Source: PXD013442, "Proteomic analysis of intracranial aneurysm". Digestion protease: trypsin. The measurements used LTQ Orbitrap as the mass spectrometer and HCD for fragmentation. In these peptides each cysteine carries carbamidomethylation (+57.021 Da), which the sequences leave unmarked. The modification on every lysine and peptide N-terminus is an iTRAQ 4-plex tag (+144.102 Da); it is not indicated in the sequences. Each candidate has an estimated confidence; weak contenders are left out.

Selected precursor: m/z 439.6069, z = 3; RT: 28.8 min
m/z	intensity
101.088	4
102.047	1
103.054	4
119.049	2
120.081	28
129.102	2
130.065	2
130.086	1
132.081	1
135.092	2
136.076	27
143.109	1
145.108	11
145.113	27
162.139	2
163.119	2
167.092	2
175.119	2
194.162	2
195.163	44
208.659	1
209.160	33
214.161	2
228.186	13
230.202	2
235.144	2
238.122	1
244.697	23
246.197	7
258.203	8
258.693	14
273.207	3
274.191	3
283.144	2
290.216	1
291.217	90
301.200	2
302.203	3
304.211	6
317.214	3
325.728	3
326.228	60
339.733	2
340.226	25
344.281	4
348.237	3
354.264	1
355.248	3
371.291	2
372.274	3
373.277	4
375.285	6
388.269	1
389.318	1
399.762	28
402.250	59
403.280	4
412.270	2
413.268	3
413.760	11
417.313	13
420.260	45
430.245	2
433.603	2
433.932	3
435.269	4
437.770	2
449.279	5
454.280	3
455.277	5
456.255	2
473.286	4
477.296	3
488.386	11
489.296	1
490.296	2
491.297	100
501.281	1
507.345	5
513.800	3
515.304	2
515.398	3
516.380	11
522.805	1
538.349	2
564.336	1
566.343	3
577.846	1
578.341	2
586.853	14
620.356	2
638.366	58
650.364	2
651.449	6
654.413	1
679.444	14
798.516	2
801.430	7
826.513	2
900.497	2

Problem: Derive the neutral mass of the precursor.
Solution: From (m/z − 1.00728) × 3 we get 1315.799 Da.

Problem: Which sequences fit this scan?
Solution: KVYFAEK
Estimated confidence: probable, 90%

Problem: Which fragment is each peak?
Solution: 291.217 = y1 +K, 420.260 = y2 +E, 491.297 = y3 +A, 638.366 = y4 +F, 801.430 = y5 +Y, 900.497 = y6 +V, 417.313 = b1 +K, 209.160 = b1²⁺, 516.380 = b2 +V, 258.693 = b2²⁺, 679.444 = b3 +Y, 340.226 = b3²⁺, 826.513 = b4 +F, 413.760 = b4²⁺, 449.279 = b5²⁺ +A, 513.800 = b6²⁺ +E, 273.207 = y1-H2O, 274.191 = y1-NH3, 402.250 = y2-H2O, 473.286 = y3-H2O, 620.356 = y4-H2O, 389.318 = a1, 488.386 = a2, 651.449 = a3, 798.516 = a4, 433.603 = prec-H2O³⁺, 433.932 = prec-NH3³⁺, 120.081 = imm(F), 136.076 = imm(Y)

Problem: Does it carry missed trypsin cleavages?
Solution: 1 found, after K1.

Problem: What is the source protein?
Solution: Cysteine-rich protein 2 (CRIP2, P52943), residues 132 to 138.

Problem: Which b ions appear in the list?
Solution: b1, b2, b3, b4, b5 and b6.

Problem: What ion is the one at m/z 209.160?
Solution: m/z 209.160 is assigned as b1²⁺, that is, the first residue (K), charge 2+.